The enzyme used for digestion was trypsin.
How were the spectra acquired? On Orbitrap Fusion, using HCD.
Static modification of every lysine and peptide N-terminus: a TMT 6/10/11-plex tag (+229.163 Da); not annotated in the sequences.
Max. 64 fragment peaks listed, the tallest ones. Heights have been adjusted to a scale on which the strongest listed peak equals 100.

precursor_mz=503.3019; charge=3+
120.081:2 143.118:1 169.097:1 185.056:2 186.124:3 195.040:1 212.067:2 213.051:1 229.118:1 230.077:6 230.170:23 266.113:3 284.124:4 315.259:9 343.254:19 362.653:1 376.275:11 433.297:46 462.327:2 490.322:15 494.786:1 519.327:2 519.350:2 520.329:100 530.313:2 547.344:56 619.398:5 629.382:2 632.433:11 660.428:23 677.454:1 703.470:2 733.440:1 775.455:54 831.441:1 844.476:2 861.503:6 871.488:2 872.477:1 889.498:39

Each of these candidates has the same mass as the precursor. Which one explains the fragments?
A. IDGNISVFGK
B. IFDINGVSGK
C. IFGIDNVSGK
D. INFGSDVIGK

C. The number of matched b and y ions is 3 for A, 7 for B, 11 for C and 3 for D.

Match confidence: 99%
Peak annotations: immonium F = 120.081 | int ID = 229.118 | int DN = 230.077 | intact tag = 230.170 | a(1) = 315.259 | b(1) = 343.254 | y(1) = 376.275 | y(2) = 433.297 | a(2) = 462.327 | b(2) = 490.322 | a(3) = 519.350 | y(3) = 520.329 | b(3) = 547.344 | y(4) = 619.398 | a(4) = 632.433 | b(4) = 660.428 | y(5) = 733.440 | b(5) = 775.455 | y(6)-NH3 = 831.441 | a(6) = 861.503 | b(6)-H2O = 871.488 | b(6)-NH3 = 872.477 | b(6) = 889.498